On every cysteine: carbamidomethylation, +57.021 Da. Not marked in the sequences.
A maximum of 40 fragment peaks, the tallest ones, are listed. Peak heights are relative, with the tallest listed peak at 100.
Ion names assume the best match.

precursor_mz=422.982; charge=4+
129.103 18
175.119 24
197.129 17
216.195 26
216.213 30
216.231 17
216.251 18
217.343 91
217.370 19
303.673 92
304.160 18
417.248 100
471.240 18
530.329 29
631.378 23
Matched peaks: y1+ +R (175.119), y2+ +E (304.160), y3+ +I (417.248), y4+ +I (530.329), y5+ +T (631.378)
Proposed peptide: QLLDSHHQVTIIER, probability 0.90
Molecular formula: C73H121N23O23
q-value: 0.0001
Protein match: Trk system potassium uptake protein TrkA (IGS65_000925, A0AAX1K3D4)
Neutral mass: 1687.899 Da

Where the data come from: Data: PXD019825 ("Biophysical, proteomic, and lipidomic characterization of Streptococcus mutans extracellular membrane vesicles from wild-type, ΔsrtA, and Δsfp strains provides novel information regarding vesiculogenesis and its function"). Organism: Streptococcus mutans serotype C. Conditions of this sample: material: cytoplasmic membrane; medium: Terleckyj defined medium; genotype: wild type. Protease: trypsin. Acquisition was done on Q Exactive HF.